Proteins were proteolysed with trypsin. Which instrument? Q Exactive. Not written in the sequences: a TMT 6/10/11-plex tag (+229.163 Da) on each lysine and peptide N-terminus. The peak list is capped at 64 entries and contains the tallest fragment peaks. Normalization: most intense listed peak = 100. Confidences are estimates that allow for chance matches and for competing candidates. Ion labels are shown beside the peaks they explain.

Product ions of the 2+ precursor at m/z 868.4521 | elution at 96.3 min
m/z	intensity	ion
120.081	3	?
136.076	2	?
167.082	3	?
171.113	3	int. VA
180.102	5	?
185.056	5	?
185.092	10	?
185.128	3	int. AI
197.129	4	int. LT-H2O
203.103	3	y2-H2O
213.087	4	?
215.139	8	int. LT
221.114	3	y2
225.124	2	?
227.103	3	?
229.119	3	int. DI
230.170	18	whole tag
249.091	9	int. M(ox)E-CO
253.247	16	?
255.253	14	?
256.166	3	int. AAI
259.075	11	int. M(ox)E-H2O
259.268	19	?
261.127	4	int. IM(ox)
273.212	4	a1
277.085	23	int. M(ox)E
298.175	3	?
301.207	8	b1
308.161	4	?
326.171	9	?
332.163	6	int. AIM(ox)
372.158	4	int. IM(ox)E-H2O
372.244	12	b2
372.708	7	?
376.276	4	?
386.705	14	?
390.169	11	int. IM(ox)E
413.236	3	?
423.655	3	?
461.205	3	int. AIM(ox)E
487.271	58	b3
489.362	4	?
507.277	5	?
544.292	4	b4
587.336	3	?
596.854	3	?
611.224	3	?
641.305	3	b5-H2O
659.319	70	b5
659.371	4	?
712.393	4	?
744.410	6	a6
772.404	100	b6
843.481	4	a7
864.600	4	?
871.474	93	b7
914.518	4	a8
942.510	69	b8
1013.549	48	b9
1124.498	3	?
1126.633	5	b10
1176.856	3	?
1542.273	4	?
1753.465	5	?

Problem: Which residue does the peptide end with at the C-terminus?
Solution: Threonine (T)

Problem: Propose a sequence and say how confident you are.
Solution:
* AAN(deam)GDIVAAIM(ox)ELTT, probability 99%

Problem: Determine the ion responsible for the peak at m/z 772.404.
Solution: The peak at m/z 772.404 is assigned to b6, which represents the first 6 residues (AANGDI), charge 1+.

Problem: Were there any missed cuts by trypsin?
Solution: No site was missed.

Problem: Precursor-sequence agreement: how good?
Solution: Theoretical m/z 868.4529; mass error -0.9 ppm.